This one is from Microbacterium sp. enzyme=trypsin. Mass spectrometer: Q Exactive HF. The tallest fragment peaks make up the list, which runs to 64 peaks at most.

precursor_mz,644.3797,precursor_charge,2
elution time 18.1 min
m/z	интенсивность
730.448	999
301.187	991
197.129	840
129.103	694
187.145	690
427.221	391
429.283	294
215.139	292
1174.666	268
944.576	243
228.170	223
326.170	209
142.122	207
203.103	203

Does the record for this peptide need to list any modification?
Nope.

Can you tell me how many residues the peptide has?
12 residues long.

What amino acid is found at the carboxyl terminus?
K, lysine.

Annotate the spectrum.
y3 301.187, y4 429.283, y7 730.448, y9 944.576, y11 1174.666, b2 215.139, y1-H2O 129.103, b2-H2O 197.129, b3-H2O 326.170, b4-H2O 427.221, a2 187.145, internal TT 203.103, internal VK 228.170

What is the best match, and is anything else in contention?
ITETITTVKPGK [99%]